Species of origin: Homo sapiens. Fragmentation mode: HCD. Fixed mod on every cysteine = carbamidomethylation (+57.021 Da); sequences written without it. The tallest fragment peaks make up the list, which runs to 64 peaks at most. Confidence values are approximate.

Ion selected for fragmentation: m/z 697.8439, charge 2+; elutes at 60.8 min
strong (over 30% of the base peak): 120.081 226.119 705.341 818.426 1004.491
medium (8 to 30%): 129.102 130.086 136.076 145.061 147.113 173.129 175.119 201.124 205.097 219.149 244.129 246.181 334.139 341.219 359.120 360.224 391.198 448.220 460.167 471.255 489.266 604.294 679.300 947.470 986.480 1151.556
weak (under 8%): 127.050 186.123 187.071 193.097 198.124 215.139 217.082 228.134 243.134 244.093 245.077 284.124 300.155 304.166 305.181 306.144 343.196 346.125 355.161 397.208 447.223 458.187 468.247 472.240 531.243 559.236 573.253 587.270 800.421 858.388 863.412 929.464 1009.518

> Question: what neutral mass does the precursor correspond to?
From (m/z − 1.00728) × 2 we get 1393.673 Da.

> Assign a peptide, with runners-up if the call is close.
[+43.0058]-TVFGELTDENVK
Est. probability: 99%

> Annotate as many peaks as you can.
120.081: immonium F
129.102: y1-H2O
130.086: y1-NH3
145.061: b1
147.113: y1
187.071: int GE
205.097: int FG
215.139: int LT
217.082: int TD
226.119: b2-H2O
243.134: int EL
244.093: int EN
244.129: b2
245.077: int DE
246.181: y2
300.155: int GEL
304.166: int VFG
334.139: int FGE
343.196: y3-NH3
346.125: int TDE
359.120: int DEN
360.224: y3
391.198: b3
447.223: int FGEL
448.220: b4
458.187: int DENV
460.167: int TDEN
471.255: y4-H2O
472.240: y4-NH3
489.266: y4
587.270: y5-NH3
604.294: y5
705.341: y6
800.421: y7-H2O
818.426: y7
929.464: y8-H2O
947.470: y8
986.480: y9-H2O
1004.491: y9
1151.556: y10

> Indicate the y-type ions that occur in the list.
y1, y2, y3, y4, y5, y6, y7, y8, y9 and y10.